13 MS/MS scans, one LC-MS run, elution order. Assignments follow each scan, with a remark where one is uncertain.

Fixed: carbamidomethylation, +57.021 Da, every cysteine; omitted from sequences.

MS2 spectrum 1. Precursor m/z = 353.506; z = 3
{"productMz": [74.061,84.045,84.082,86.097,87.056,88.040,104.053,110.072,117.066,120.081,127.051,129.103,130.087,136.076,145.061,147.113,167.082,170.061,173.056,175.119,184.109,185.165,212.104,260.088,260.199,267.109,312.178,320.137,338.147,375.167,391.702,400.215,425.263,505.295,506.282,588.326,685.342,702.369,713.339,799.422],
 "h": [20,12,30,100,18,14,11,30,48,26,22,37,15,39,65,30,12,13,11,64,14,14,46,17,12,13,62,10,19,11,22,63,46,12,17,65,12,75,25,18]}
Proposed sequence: SGDPNYLHR
Conf.: 0.99
Molecular formula: C45H67N15O15
Bond coverage: 7 of 8
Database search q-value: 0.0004
Peak labels:
175.12	y1
312.18	y2
425.26	y3
588.33	y4
702.37	y5
799.42	y6
400.22	y6^2
145.06	b2
260.09	b3
685.34	y5-NH3
391.70	y6-NH3^2
127.05	b2-H2O
117.07	a2
173.06	internal GD
184.11	internal PN-CO
212.10	internal PN
375.17	internal PNY
86.10	imm. L/I
87.06	imm. N
88.04	imm. D
110.07	imm. H
136.08	imm. Y

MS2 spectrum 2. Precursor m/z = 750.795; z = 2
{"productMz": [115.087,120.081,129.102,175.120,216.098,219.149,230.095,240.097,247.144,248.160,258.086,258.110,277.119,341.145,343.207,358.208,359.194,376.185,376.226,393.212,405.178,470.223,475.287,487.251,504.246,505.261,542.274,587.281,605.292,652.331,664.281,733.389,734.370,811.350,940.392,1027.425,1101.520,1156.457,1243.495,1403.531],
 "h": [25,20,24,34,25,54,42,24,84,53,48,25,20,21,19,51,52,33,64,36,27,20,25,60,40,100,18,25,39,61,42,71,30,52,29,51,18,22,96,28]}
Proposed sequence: PCSESEFSCANGR
Conf.: 0.99
Molecular formula: C58H89N19O24S2
Bond coverage: 8 of 12
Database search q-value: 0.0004
Peak labels:
175.12	y1
664.28	y6
811.35	y7
940.39	y8
1027.43	y9
1156.46	y10
1243.50	y11
1403.53	y12
258.09	b2
230.10	a2
120.08	imm. F

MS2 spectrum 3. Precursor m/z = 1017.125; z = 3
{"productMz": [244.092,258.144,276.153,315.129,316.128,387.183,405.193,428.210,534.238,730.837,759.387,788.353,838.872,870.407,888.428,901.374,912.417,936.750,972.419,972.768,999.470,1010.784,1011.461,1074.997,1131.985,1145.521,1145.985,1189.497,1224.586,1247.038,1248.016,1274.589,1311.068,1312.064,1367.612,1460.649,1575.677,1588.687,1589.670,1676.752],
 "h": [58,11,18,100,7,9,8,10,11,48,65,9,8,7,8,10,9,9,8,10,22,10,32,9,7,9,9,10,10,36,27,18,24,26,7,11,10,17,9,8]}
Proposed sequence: not identified

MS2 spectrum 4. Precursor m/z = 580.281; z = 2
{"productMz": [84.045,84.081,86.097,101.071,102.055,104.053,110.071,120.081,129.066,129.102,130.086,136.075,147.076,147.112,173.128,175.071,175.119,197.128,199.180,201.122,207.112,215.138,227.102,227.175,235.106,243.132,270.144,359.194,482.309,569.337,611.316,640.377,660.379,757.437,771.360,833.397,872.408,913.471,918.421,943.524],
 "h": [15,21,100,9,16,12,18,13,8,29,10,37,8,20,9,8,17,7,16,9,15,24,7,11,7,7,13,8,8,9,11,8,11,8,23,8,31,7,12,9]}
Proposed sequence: SSLTGESDHVK
Conf.: 0.80
Alternative assignments: something else (0.20)
Peak labels:
147.11	y1
771.36	y7
872.41	y8
175.07	b2
129.10	y1-H2O
130.09	y1-NH3
270.14	b3-H2O
147.08	a2
359.19	internal SLTG
84.05	imm. E-H2O
84.08	imm. K-NH3
86.10	imm. L/I
102.06	imm. E
110.07	imm. H

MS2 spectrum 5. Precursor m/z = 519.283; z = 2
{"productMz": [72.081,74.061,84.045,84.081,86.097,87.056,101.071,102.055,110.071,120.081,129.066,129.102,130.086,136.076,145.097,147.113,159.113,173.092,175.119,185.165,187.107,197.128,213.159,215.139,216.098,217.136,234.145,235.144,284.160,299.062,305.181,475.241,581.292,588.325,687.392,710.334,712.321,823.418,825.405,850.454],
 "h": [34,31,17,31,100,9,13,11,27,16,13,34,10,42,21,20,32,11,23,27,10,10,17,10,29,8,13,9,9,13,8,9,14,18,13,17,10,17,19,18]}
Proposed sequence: SVYVLHYR via the M+1 peak
Conf.: 0.90
Molecular formula: C49H73N13O12
Bond coverage: 5 of 7
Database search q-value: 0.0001
Peak labels:
175.12	y1
475.24	y3
588.33	y4
687.39	y5
850.45	y6
187.11	b2
159.11	a2
185.17	internal VL-CO
213.16	internal VL
72.08	imm. V
86.10	imm. L/I
110.07	imm. H
136.08	imm. Y

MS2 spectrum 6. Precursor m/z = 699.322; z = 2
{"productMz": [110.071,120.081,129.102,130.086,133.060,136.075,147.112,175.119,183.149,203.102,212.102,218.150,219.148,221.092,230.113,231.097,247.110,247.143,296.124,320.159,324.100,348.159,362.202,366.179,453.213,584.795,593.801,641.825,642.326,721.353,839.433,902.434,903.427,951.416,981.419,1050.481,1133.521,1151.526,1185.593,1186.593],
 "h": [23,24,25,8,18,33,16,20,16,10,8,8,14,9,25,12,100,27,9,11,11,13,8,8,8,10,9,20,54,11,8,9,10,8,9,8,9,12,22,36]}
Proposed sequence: LGPNSETDHVTPM
Conf.: 0.75
Alternative assignments: something else (0.25)
Peak labels:
247.11	y2
348.16	y3
951.42	b9
1050.48	b10
1151.53	b11
1133.52	b11-H2O
110.07	imm. H

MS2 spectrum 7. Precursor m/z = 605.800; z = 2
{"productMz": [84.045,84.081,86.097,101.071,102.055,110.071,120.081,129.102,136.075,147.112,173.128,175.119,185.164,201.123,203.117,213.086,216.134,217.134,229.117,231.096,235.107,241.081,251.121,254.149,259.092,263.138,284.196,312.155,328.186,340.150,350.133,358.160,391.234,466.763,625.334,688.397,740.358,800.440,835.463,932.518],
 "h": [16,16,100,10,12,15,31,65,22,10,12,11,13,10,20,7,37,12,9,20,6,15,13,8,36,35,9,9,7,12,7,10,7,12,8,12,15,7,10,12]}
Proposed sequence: EEVIDFSKPF
Conf.: 0.99
Molecular formula: C57H83N11O18
Bond coverage: 6 of 9
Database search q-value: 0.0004
Peak labels:
263.14	y2
391.23	y3
625.33	y5
740.36	y6
259.09	b2
358.16	b3
241.08	b2-H2O
340.15	b3-H2O
102.06	a1
231.10	a2
201.12	internal EV-CO
216.13	internal SK
229.12	internal EV
235.11	internal FS
328.19	internal VID
350.13	internal DFS
84.05	imm. E-H2O
84.08	imm. K-NH3
86.10	imm. L/I
120.08	imm. F

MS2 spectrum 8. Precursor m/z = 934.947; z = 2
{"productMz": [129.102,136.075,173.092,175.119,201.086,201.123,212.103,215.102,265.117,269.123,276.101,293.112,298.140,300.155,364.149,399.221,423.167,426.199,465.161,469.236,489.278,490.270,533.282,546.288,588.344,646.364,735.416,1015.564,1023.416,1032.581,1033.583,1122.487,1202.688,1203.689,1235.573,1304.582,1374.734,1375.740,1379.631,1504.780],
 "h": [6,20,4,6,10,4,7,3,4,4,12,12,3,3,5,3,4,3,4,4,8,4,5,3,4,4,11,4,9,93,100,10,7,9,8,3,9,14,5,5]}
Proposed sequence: VDDEMPQHAVLSGPNLF
Conf.: 0.80
Alternative assignments: something else (0.20)
Peak labels:
490.27	y4
215.10	b2
1023.42	b9
1122.49	b10
1235.57	b11
1379.63	b13
1304.58	b12-H2O

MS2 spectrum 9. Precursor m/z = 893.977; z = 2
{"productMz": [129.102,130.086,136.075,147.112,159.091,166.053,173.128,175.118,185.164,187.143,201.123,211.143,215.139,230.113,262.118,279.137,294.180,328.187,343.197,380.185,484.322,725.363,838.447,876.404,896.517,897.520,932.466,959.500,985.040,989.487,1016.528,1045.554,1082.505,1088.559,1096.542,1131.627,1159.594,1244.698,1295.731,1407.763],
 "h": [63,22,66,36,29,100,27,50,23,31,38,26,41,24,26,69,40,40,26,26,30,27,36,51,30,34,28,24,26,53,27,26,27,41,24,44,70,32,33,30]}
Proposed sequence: LPKPELCPPVLYTLM(ox)
Conf.: 0.98
Molecular formula: C83H135N17O22S2
Bond coverage: 7 of 14
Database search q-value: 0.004
Peak labels:
166.05	y1
279.14	y2
380.19	y3
211.14	b2
838.45	b7
1131.63	b10
1244.70	b11
1407.76	b12
215.14	y2-CH4SO
294.18	internal PPV
725.36	internal PKPELC
136.08	imm. Y

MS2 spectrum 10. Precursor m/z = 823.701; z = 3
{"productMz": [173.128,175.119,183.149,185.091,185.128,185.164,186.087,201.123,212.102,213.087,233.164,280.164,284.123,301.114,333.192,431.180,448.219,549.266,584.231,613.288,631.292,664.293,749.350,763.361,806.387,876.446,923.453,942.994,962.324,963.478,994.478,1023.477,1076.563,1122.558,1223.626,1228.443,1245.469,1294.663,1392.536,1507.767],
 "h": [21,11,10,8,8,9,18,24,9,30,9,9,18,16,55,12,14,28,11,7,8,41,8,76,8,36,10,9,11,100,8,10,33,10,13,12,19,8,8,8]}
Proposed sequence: GQDATEMDNPDAFLSIVDTDWK via the M+1 peak
Conf.: 0.99
Molecular formula: C106H158N26O40S
Bond coverage: 12 of 21
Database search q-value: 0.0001
Peak labels:
333.19	y2
448.22	y3
549.27	y4
664.29	y5
763.36	y6
876.45	y7
963.48	y8
1076.56	y9
1223.63	y10
1294.66	y11
186.09	b2
301.11	b3
1245.47	b12
1392.54	b13
584.23	b6-H2O
1228.44	b12-NH3
173.13	internal LS-CO
185.09	internal PD-CO
201.12	internal LS
212.10	internal NP
213.09	internal PD
284.12	internal PDA
431.18	internal VDTD

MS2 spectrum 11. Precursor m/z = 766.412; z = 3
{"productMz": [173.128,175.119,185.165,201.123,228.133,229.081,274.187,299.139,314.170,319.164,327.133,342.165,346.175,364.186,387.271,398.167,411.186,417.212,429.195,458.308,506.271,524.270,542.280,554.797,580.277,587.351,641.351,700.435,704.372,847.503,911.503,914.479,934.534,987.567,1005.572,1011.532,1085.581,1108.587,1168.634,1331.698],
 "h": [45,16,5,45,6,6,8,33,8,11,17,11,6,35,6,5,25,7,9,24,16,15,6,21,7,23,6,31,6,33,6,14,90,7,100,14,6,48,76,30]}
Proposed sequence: ITQYEKSLYYASFLEALVR via the M+3 peak
Conf.: 0.99
Molecular formula: C108H164N24O31
Bond coverage: 11 of 18
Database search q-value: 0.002
Peak labels:
175.12	y1
274.19	y2
387.27	y3
458.31	y4
587.35	y5
700.44	y6
847.50	y7
934.53	y8
1005.57	y9
1168.63	y10
1331.70	y11
987.57	y9-H2O
173.13	internal SL-CO
201.12	internal SL
299.14	internal YY-CO
314.17	internal LEA
327.13	internal YY
346.18	internal SLY-H2O
364.19	internal SLY

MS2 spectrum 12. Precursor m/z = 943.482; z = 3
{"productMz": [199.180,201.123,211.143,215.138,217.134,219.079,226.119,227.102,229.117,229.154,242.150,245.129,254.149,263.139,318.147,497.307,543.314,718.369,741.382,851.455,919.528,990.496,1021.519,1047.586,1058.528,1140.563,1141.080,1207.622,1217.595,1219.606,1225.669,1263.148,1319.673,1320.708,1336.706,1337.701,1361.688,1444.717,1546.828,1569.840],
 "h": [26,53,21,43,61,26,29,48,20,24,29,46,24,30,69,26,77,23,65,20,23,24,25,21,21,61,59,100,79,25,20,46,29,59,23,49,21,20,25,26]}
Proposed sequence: none found

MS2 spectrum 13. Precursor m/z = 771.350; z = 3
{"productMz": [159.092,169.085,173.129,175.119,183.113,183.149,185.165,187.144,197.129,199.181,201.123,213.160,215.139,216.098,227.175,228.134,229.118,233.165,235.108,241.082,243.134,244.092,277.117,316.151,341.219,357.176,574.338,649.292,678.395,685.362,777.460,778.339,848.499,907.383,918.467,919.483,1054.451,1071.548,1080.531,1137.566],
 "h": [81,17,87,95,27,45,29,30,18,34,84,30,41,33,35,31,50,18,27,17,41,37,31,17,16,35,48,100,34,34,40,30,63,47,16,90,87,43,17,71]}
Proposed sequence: EDDLDSLINEIFEEPDFDR via the M+1 peak
Conf.: 0.90
Molecular formula: C100H147N23O40
Bond coverage: 5 of 18
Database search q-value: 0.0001
Peak labels:
175.12	y1
649.29	y5
778.34	y6
907.38	y7
1054.45	y8
316.15	internal LDS
341.22	internal LIN
357.18	internal INE

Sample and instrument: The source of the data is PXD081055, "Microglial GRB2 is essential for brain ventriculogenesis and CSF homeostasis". This sample is of Mus musculus origin. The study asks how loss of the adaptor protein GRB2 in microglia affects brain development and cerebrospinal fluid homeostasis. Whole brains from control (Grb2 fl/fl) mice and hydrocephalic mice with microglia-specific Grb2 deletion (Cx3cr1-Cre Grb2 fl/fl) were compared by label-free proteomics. Whole brain lysed in RIPA, reduced, alkylated, chloroform/methanol precipitated, LysC/trypsin digested, C18 desalted; nanoLC (nanoACQUITY C18, 180 min gradient) on Q Exactive Plus, data-dependent top-20 HCD, label-free quantification. Experimental condition: material: whole brain; genotype: wild type (Grb2 fl/fl control). The proteins underwent trypsin digestion. The mass spectrometer used was Q Exactive Plus, with HCD as the fragmentation method.